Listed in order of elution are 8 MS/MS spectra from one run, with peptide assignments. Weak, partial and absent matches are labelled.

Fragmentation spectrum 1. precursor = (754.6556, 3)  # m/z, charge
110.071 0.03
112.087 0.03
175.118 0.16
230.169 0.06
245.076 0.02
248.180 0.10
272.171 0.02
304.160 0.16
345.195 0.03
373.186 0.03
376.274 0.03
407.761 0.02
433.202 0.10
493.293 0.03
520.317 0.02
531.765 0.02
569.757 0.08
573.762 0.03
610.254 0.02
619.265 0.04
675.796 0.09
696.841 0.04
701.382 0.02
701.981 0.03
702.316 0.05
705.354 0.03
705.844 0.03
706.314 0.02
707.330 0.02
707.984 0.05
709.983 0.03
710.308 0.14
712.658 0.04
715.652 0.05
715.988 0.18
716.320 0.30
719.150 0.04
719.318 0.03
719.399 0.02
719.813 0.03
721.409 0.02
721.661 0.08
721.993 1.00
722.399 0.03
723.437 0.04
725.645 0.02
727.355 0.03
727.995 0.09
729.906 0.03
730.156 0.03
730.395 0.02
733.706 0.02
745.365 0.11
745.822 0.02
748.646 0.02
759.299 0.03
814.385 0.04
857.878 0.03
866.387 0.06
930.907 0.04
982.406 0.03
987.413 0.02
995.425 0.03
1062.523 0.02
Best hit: [+229.1629]-DREDS[+79.9663]PDRFSEADEER (0.99)
Intensity explained: 57%
Fragment annotation: 112.087 -> imm R-NH3; 175.118 -> y(1); 230.169 -> cleaved tag; 245.076 -> int ED; 304.160 -> y(2); 345.195 -> b(1); 373.186 -> b(4)++; 433.202 -> y(3); 569.757 -> y(9)++; 619.265 -> y(5); 675.796 -> y(11)++; 710.308 -> y(12)-H3PO4++; 721.993 -> precursor-H3PO4+++; 727.355 -> b(4)-H2O; 745.365 -> b(4); 748.646 -> precursor-H2O+++; 759.299 -> y(12)++; 814.385 -> b(5)-H3PO4; 866.387 -> b(13)-H3PO4++; 930.907 -> b(14)-H3PO4++; 982.406 -> y(8); 995.425 -> b(15)-H3PO4++

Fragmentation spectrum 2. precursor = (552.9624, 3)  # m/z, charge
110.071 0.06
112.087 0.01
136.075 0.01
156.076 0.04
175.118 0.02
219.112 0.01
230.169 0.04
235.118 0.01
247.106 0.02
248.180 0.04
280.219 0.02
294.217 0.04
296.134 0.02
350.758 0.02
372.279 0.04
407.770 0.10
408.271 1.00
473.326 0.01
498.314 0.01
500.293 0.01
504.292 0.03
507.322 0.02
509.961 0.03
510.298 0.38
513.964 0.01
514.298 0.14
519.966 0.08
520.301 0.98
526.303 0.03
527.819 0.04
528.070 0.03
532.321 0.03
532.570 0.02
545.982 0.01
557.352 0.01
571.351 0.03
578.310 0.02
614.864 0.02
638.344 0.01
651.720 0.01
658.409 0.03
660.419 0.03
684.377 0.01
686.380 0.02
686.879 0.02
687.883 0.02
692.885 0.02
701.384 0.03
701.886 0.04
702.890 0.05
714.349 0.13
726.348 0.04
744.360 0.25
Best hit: [+229.1629]-K[+229.1629]LDPTQSSS[+79.9663]R (0.40); else [+229.1629]-K[+229.1629]LDPTQSS[+79.9663]SR (0.40); else [+229.1629]-K[+229.1629]LDPTQS[+79.9663]SSR (0.15)
The site of the modification is ambiguous.
Fragment annotation under the best match: 112.087 -> imm R-NH3; 175.118 -> y(1); 230.169 -> cleaved tag; 294.217 -> b(1)++; 350.758 -> b(2)++; 408.271 -> b(3)++; 498.314 -> b(5)-H2O++; 507.322 -> b(5)++; 520.301 -> precursor-H3PO4+++; 571.351 -> b(6)++; 614.864 -> b(7)++; 744.360 -> y(7)-H3PO4

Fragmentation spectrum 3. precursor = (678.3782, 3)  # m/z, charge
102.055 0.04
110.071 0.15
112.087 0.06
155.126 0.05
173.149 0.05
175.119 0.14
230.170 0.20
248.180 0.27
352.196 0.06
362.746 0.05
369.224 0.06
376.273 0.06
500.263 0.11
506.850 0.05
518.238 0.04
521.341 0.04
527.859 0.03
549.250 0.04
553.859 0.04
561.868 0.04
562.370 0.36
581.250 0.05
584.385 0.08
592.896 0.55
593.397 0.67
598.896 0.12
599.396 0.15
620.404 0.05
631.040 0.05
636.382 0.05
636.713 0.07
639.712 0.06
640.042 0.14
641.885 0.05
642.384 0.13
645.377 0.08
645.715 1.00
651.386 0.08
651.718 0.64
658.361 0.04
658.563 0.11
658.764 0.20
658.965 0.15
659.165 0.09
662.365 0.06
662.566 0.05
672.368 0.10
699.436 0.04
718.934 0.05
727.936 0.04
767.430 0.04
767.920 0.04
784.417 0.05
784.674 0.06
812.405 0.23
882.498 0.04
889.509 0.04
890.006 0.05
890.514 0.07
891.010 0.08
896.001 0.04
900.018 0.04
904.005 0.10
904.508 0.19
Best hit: [+229.1629]-TLK[+229.1629]PRS[+79.9663]PTNMPPR (0.90)
Intensity explained: 30%
Fragment annotation: 112.087 -> imm R-NH3; 175.119 -> y(1); 230.170 -> cleaved tag; 352.196 -> y(3)-NH3; 369.224 -> y(3); 500.263 -> y(4); 527.859 -> b(5)++; 562.370 -> b(6)-H3PO4++; 645.715 -> precursor-H3PO4+++; 672.368 -> precursor-H2O+++; 767.430 -> b(9)++; 812.405 -> y(7)

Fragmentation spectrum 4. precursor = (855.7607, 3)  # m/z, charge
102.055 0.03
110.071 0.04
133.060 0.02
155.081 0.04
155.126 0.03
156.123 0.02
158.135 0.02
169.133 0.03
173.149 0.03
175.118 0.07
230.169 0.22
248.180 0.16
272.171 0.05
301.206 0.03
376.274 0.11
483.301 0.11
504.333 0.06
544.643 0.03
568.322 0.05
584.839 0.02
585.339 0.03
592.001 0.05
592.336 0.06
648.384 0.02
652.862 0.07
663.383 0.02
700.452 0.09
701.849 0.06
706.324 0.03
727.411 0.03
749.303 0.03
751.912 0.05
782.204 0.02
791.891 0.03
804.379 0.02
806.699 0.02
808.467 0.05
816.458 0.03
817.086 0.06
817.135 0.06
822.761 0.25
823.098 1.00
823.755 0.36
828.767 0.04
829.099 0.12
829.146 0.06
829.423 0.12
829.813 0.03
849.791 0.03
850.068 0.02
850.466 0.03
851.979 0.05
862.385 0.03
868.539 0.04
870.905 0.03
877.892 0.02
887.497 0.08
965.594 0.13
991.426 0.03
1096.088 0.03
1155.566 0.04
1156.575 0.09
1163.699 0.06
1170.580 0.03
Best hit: [+229.1629]-K[+229.1629]AS[+79.9663]ISEEK[+229.1629]C[+57.0215]EMENSR (0.65); else [+229.1629]-K[+229.1629]ASIS[+79.9663]EEK[+229.1629]C[+57.0215]EMENSR (0.15); else [+229.1629]-K[+229.1629]ASISEEK[+229.1629]C[+57.0215]EMENS[+79.9663]R (0.05)
The site of the modification is ambiguous.
Fragment annotation under the best match: 102.055 -> imm E; 175.118 -> y(1); 230.169 -> cleaved tag; 706.324 -> y(9)++; 823.098 -> precursor-H3PO4+++; 850.068 -> precursor-NH3+++; 851.979 -> b(9)-H3PO4++; 862.385 -> y(12)-NH3++; 870.905 -> y(12)++

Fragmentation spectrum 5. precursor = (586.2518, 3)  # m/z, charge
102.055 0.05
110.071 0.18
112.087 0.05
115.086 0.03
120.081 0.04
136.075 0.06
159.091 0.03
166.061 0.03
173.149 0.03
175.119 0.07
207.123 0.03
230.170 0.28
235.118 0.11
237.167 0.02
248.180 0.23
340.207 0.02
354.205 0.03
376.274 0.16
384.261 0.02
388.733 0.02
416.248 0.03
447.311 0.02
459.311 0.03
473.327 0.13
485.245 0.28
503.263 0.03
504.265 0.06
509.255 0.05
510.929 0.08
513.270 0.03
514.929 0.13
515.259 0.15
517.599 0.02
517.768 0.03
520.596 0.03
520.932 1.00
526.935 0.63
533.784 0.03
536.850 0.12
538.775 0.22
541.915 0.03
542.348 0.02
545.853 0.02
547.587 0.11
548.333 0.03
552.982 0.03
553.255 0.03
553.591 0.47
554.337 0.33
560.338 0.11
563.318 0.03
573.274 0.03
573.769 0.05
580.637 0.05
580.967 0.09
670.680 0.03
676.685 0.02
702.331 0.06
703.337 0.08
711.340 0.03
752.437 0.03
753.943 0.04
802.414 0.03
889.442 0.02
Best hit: [+229.1629]-WFSSNRS[+79.9663]PS[+79.9663]GSR (0.45); else [+229.1629]-WFSSNRS[+79.9663]PSGS[+79.9663]R (0.35)
The site of the modification is ambiguous.
Fragment annotation under the best match: 112.087 -> imm R-NH3; 120.081 -> imm F; 159.091 -> imm W; 175.119 -> y(1); 230.170 -> cleaved tag; 416.248 -> b(1); 485.245 -> y(5)-H3PO4; 504.265 -> b(6)++; 538.775 -> b(7)-H3PO4++; 553.591 -> precursor-H3PO4+++; 563.318 -> b(2)

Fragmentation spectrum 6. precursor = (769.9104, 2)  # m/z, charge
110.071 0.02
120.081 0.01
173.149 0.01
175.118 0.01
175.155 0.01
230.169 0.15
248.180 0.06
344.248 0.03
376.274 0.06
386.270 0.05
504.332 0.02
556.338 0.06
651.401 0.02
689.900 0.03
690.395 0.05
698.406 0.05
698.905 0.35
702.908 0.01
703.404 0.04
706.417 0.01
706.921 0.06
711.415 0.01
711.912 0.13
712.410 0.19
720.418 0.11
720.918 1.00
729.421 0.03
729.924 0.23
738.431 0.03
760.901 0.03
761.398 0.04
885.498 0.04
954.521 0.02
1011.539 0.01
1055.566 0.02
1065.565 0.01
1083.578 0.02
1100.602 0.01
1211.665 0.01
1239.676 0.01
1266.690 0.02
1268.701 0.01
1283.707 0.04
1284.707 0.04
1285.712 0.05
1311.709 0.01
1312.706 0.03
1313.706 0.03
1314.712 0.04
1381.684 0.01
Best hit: [+229.1629]-RTS[+79.9663]FSFQK[+229.1629] (0.90); else [+229.1629]-RT[+79.9663]SFSFQK[+229.1629] (0.05)
The site of the modification is ambiguous.
Intensity explained: 51%
Fragment annotation under the best match: 120.081 -> imm F; 230.169 -> cleaved tag; 376.274 -> y(1); 386.270 -> b(1); 504.332 -> y(2); 556.338 -> b(3)-H3PO4; 651.401 -> y(3); 703.404 -> b(4)-H3PO4; 720.418 -> y(4)-H2O; 720.918 -> precursor-H3PO4++; 738.431 -> y(4); 760.901 -> precursor-H2O++; 761.398 -> precursor-NH3++; 885.498 -> y(5); 954.521 -> y(6)-H3PO4; 1055.566 -> y(7)-H3PO4; 1065.565 -> b(7)-H3PO4

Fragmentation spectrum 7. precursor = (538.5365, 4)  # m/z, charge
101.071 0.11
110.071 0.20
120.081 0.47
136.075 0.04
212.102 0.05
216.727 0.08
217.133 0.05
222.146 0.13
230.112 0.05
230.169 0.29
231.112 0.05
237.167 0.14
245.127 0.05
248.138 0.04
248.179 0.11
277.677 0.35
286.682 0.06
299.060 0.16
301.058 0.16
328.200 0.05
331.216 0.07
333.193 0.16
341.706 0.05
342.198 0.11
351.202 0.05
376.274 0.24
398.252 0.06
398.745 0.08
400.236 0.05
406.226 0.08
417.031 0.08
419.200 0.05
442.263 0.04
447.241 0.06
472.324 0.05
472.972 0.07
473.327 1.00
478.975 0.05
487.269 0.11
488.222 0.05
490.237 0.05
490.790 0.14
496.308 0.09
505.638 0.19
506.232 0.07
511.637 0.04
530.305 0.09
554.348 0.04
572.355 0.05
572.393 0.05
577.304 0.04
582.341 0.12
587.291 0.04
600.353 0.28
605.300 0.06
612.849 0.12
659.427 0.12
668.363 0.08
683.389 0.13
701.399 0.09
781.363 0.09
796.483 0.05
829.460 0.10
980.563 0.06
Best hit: [+229.1629]-TS[+79.9663]SLTQFPPSHSVPK[+229.1629] (0.65); else [+229.1629]-TSS[+79.9663]LTQFPPSHSVPK[+229.1629] (0.30)
The site of the modification is ambiguous.
Fragment annotation under the best match: 101.071 -> imm Q; 110.071 -> imm H; 120.081 -> imm F; 212.102 -> int TQ-H2O; 217.133 -> int FP-CO; 230.112 -> int TQ; 230.169 -> cleaved tag; 237.167 -> y(2)++; 245.127 -> int FP; 331.216 -> b(1); 376.274 -> y(1); 398.745 -> y(5)++; 400.236 -> b(2)-H3PO4; 419.200 -> int PPSH; 442.263 -> y(6)++; 473.327 -> y(2); 487.269 -> b(3)-H3PO4; 490.790 -> y(7)++; 506.232 -> int PPSHS; 530.305 -> y(8)-H2O++; 572.393 -> y(3); 600.353 -> b(4)-H3PO4; 605.300 -> int PPSHSV; 612.849 -> y(9)++; 659.427 -> y(4); 668.363 -> y(10)-NH3++; 701.399 -> b(5)-H3PO4; 781.363 -> b(5)-H2O; 796.483 -> y(5); 829.460 -> b(6)-H3PO4; 980.563 -> y(7)

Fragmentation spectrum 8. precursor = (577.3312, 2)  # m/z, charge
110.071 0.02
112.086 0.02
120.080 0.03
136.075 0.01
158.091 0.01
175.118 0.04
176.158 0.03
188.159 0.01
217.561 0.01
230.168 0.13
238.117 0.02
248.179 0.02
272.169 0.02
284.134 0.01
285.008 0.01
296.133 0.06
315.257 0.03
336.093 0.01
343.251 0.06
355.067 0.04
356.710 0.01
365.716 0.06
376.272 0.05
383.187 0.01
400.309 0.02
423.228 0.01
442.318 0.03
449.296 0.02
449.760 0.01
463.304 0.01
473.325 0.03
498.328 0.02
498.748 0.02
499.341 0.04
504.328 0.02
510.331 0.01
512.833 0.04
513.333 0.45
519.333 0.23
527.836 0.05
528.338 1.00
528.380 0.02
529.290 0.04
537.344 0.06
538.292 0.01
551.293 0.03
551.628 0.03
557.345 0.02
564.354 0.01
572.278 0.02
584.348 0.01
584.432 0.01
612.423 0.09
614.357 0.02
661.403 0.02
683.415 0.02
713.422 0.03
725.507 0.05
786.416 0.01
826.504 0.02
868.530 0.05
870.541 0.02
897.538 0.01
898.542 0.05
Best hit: [+229.1629]-LVGIISS[+79.9663]R (0.35); else [+229.1629]-LVGIIS[+79.9663]SR (0.30); else [+229.1629]-LVGILS[+79.9663]SR (0.30)
Fragment annotation under the best match: 112.086 -> imm R-NH3; 158.091 -> y(1)-NH3; 175.118 -> y(1); 230.168 -> cleaved tag; 315.257 -> a(1); 343.251 -> b(1); 442.318 -> b(2); 499.341 -> b(3); 528.338 -> precursor-H3PO4++; 584.432 -> a(4); 612.423 -> b(4); 614.357 -> y(6)-H3PO4; 713.422 -> y(7)-H3PO4; 725.507 -> b(5)

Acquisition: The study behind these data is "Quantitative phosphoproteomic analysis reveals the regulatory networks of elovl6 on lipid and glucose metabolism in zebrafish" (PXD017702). The sample derives from Danio rerio. Recorded for this sample: material: liver; extract: IMAC phosphopeptide enrichment; tmt mix: wild type and elovl6 knockout livers. The peptides come from proteins digested with trypsin. Setup: Q Exactive Plus, HCD.